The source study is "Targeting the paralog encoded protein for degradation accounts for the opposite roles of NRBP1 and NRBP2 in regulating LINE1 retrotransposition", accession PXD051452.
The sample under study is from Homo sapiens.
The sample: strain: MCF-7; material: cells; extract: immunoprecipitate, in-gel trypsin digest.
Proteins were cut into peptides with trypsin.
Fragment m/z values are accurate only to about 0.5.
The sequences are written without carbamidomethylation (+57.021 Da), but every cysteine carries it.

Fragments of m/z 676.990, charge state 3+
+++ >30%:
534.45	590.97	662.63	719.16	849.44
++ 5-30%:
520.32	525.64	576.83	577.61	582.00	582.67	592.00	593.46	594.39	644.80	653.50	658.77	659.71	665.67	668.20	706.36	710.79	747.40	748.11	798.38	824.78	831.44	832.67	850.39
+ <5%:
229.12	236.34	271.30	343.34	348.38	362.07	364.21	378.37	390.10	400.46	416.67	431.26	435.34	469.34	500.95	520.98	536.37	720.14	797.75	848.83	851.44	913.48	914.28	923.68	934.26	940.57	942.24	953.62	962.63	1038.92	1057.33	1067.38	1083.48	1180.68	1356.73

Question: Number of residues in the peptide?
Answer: 19 residues long.

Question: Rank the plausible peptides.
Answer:
1) TGVHHYSGNNIE[+14.0157]LGTACGK: probable, 90%

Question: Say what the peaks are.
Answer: {"590.97": "b11++", "662.63": "b12++", "719.16": "b13++", "849.44": "y8", "534.45": "b10++", "593.46": "y6", "668.20": "y13++", "706.36": "y7", "582.67": "b11-NH3++", "850.39": "y8 M+1", "582.00": "b11-H2O++", "653.50": "b12-H2O++", "824.78": "b16-H2O++ or b16-NH3++", "831.44": "y8-H2O", "594.39": "y6 M+1", "747.40": "b14++", "364.21": "y3", "942.24": "b18++", "962.63": "y9", "536.37": "y5", "1180.68": "b11", "1067.38": "b10"}